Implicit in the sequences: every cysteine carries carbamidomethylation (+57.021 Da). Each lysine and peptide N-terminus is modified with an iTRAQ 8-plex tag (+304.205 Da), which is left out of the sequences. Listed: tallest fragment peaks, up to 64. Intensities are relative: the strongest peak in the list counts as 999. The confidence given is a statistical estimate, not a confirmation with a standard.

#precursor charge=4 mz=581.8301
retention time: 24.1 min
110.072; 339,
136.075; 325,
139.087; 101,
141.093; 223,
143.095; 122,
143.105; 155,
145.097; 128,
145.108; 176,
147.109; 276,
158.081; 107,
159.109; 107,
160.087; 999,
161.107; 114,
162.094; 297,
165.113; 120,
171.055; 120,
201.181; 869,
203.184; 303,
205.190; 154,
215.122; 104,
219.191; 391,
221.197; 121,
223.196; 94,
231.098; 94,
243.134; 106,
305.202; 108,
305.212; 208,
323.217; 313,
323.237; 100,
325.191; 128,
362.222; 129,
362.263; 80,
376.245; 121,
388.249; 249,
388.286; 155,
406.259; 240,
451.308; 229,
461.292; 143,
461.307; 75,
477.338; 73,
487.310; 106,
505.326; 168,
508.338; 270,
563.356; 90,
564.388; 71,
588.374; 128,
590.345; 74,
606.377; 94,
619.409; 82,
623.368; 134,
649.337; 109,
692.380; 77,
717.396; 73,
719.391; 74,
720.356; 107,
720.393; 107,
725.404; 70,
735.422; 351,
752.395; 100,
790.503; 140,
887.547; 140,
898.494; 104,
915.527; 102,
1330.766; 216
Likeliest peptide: TVTEYKIEEDGK (confidence 0.99)
Intensity explained: 23%
Cleavages seen: 9 of 11
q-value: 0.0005
Protein: Eukaryotic translation initiation factor 3 subunit G (Eif3g, Q9Z1D1)
Location: 66-77
Taxon: Mus musculus
Neutral mass: 2323.291 Da
Order taken from the database: I7-E8, G11-K12
Peak annotations: imm(Y) 136.075, cleaved tag 305.212, b1 406.259, a2 477.338, b2-18 487.310, b2 505.326, y2 508.338, b3-18 588.374, b3 606.377, y3 623.368, b4-18 717.396, b4 735.422, y4 752.395, b5 898.494, b6 1330.766

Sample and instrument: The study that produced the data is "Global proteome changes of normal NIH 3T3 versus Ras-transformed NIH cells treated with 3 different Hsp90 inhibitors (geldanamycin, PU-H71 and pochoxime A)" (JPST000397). organism=Mus musculus. Experimental condition: material: cultured fibroblast cells; time: 24 h treatment; medium: DMEM with 10% fetal bovine serum; mixed in run: normal NIH-3T3 and Ras-transformed NIH-3T3 cells treated with vehicle (DMSO), geldanamycin, PU-H71 or pochoxime A. Digestion: trypsin. Acquisition was done on TripleTOF 5600.